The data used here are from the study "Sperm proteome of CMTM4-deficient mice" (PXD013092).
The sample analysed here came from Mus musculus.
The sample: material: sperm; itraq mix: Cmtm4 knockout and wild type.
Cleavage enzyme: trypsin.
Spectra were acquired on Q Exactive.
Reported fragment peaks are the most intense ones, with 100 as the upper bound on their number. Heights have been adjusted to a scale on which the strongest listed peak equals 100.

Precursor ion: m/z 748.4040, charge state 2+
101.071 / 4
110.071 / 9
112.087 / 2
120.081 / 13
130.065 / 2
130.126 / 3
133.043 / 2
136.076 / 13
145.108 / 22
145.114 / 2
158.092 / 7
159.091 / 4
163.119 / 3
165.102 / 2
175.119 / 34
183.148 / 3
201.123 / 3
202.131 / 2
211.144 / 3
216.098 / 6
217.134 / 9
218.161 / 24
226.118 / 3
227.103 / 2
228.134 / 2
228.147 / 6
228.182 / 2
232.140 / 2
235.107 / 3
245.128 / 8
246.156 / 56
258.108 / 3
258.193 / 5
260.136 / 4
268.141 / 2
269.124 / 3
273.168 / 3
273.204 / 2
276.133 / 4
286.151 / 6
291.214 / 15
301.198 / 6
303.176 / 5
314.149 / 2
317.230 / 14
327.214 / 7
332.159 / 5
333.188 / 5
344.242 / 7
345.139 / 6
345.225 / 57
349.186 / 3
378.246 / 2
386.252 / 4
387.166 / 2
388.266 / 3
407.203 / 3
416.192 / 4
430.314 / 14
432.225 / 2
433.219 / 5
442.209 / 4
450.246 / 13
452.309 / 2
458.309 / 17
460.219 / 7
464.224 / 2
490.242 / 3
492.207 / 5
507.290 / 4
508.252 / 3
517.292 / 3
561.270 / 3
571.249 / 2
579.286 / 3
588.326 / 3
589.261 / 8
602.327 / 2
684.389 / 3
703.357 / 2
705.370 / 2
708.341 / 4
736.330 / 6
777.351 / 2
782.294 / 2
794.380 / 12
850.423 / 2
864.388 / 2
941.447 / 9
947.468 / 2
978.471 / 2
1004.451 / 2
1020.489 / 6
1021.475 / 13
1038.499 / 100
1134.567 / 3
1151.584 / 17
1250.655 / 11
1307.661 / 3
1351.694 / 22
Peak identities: 101.071 [Q immonium], 112.087 [R-NH3 immonium], 120.081 [F immonium], 145.108 [cleaved tag], 158.092 [y1-NH3], 175.119 [y1], 183.148 [internal LP-CO], 211.144 [internal LP], 216.098 [internal SQ], 217.134 [internal PF-CO], 218.161 [a1], 235.107 [internal FS], 245.128 [internal PF], 246.156 [b1], 258.108 [internal QE], 276.133 [internal FQ], 286.151 [y2-NH3], 303.176 [y2], 314.149 [internal PFS-H2O], 317.230 [a2], 327.214 [b2-H2O], 332.159 [internal PFS], 345.139 [internal SQE], 345.225 [b2], 430.314 [a3], 433.219 [y3-NH3], 450.246 [y3], 458.309 [b3], 460.219 [internal PFSQ], 492.207 [internal FSQE], 579.286 [y4], 589.261 [internal PFSQE], 736.330 [internal PFSQEF], 777.351 [y6-NH3], 794.380 [y6], 941.447 [y7], 1020.489 [y8-H2O], 1021.475 [y8-NH3], 1038.499 [y8], 1134.567 [y9-NH3], 1151.584 [y9], 1250.655 [y10]
Call: [iTRAQ4plex]-TVLPFSQEFQR (99%)
Mods: an iTRAQ 4-plex tag on the N-terminus; Chemical formula: C66[13C]3H106N17[15N]O19; Calculated mass: 1494.7953 Da; Precursor mass error: -1.2 ppm; Bonds covered: 9 of 10; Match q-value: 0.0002; Taxon: Mus musculus; Residues the ladder does not order: S6-Q7